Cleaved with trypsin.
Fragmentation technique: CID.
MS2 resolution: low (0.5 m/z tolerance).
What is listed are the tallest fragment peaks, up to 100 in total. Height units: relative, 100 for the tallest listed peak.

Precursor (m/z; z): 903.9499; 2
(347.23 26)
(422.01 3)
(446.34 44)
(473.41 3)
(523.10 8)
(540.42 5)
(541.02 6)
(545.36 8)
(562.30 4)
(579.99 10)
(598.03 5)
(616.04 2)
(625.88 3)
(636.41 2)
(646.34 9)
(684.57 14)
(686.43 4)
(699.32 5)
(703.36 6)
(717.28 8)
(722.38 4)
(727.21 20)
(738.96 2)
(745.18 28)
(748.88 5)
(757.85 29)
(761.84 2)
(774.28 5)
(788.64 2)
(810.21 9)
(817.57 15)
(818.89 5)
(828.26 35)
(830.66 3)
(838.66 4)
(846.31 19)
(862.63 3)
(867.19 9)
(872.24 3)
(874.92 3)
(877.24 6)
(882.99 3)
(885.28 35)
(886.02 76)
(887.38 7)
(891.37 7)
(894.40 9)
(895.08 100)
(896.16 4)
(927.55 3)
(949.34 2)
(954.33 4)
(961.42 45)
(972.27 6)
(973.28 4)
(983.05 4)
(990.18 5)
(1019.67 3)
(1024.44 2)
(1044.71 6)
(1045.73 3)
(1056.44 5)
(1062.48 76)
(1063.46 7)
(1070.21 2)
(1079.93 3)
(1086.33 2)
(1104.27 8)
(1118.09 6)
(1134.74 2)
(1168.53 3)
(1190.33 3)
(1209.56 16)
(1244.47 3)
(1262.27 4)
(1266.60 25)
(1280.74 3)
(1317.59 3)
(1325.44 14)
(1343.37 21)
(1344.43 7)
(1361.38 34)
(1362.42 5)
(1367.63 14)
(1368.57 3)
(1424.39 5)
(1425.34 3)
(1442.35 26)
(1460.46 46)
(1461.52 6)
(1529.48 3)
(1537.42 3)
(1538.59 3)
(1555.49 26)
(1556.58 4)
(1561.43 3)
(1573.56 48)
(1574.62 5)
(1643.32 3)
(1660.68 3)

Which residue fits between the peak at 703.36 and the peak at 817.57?
Measured gap 114.21 versus residue mass 114.04: a match to asparagine (N).

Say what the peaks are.
ion	m/z
y3 +ISK	347.23
y4 +V	446.34
y5 +V	545.36
y6 +T	646.34
y7 +G	703.36
y8 +N	817.57
y10 +GS	961.42
y11 +T	1062.48
y12 +F	1209.56
y13 +G	1266.60
y14 +T	1367.63
y14²⁺	684.57
y15²⁺ +F	757.85
b4	541.02
b5 +G	598.03
b6 +F	745.18
b7 +T	846.31
b10 +GSN	1104.27
b13 +GTV	1361.38
b14 +V	1460.46
b15 +I	1573.56
y9-NH3	887.38
b3-H2O	422.01
b4-H2O	523.10
b5-H2O	579.99
b6-H2O	727.21
b7-H2O	828.26
b8-H2O	885.28
b9-H2O	972.27
b10-H2O	1086.33
b12-H2O	1244.47
b13-H2O	1343.37
b15-H2O	1555.49
a6	717.28
precursor-H2O²⁺	895.08
b9-H2O isotope	973.28
y11 isotope	1063.46
b13 isotope	1362.42
y14 isotope	1368.57
b14 isotope	1461.52
b15 isotope	1574.62

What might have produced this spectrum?
EYFTGFTGSNGTVVISK
Chance of being right: 99%
Other possibilities: none